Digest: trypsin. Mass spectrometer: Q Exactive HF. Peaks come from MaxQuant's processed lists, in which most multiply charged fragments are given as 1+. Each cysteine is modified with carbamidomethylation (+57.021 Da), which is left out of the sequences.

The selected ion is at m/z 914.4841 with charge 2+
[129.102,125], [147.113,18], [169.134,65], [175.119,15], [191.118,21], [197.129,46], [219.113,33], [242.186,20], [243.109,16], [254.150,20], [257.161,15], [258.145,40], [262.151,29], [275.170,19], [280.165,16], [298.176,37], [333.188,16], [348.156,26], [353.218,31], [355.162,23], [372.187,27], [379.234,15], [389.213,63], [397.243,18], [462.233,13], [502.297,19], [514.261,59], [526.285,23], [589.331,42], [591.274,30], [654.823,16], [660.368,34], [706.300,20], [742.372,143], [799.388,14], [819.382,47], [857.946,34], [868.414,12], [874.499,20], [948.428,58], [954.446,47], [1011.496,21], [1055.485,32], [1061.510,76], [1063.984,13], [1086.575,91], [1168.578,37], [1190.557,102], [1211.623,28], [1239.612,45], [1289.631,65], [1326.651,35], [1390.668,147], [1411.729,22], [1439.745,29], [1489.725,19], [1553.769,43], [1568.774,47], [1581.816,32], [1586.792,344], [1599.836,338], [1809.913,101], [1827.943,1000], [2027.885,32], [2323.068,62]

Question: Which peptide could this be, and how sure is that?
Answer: LDLREDPDTIASLNQK 90%

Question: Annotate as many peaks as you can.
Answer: 129.102 (y1-H2O), 147.113 (y1), 257.161 (y2-H2O), 258.145 (y2-NH3), 275.170 (y2), 372.187 (y3-NH3), 389.213 (y3), 502.297 (y4), 514.261 (int DLRE), 589.331 (y5), 654.823 (b12-H2O++), 660.368 (y6), 742.372 (b6), 857.946 (y15++), 874.499 (y8), 954.446 (b8), 1055.485 (b9), 1086.575 (y10), 1168.578 (b10), 1211.623 (a11), 1239.612 (b11), 1326.651 (b12), 1439.745 (b13), 1553.769 (b14), 1581.816 (y14-H2O), 1599.836 (y14), 1827.943 (precursor)